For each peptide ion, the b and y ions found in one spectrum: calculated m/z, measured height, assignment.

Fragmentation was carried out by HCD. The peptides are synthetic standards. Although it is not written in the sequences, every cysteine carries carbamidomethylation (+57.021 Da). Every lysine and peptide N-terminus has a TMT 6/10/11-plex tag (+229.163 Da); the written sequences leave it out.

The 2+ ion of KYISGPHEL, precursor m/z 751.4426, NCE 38
398.203 Th / 15 = y3
475.807 Th / 21 = b4^2+
495.256 Th / 10 = y4
504.318 Th / 95 = b5^2+
552.278 Th / 8 = y5
552.845 Th / 30 = b6^2+
587.428 Th / 23 = b1
621.374 Th / 100 = b7^2+
639.310 Th / 13 = y6
685.895 Th / 64 = b8^2+
750.491 Th / 23 = b2
752.394 Th / 4 = y7
863.576 Th / 18 = b3
915.457 Th / 5 = y8
950.608 Th / 17 = b4
1007.629 Th / 29 = b5

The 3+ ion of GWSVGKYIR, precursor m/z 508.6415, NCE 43
175.119 Th / 100 = y1
287.192 Th / 23 = b1
288.203 Th / 9 = y2
404.766 Th / 1 = y4^2+
433.276 Th / 4 = y5^2+
451.266 Th / 7 = y3
473.271 Th / 18 = b2
482.811 Th / 5 = y6^2+
526.327 Th / 11 = y7^2+
537.329 Th / 64 = b6^2+
560.303 Th / 39 = b3
618.861 Th / 21 = b7^2+
619.366 Th / 20 = y8^2+
659.371 Th / 10 = b4
675.403 Th / 11 = b8^2+
716.393 Th / 6 = b5
865.546 Th / 6 = y5
964.614 Th / 2 = y6
1051.646 Th / 7 = y7

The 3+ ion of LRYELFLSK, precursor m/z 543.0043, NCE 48
250.181 Th / 34 = b2^2+
288.700 Th / 2 = y3^2+
331.713 Th / 5 = b3^2+
343.254 Th / 24 = b1
376.276 Th / 40 = y1
396.234 Th / 82 = b4^2+
452.776 Th / 17 = b5^2+
463.308 Th / 100 = y2
499.355 Th / 8 = b2
526.311 Th / 14 = b6^2+
576.392 Th / 41 = y3
582.853 Th / 3 = b7^2+
662.419 Th / 3 = b3
723.460 Th / 13 = y4
791.461 Th / 22 = b4
836.544 Th / 5 = y5
904.545 Th / 10 = b5
965.587 Th / 2 = y6
1051.614 Th / 8 = b6

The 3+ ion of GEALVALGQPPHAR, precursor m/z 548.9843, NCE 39
175.119 Th / 8 = y1
192.111 Th / 3 = y3^2+
240.638 Th / 7 = y4^2+
246.156 Th / 5 = y2
287.192 Th / 1 = b1
289.164 Th / 21 = y5^2+
383.215 Th / 6 = y3
416.234 Th / 10 = b2
480.268 Th / 26 = y4
487.271 Th / 40 = b3
577.320 Th / 80 = y5
600.355 Th / 100 = b4
699.424 Th / 61 = b5
705.379 Th / 7 = y6
762.401 Th / 41 = y7
770.461 Th / 57 = b6
875.485 Th / 11 = y8
883.545 Th / 4 = b7
940.567 Th / 5 = b8
946.522 Th / 10 = y9
1068.625 Th / 2 = b9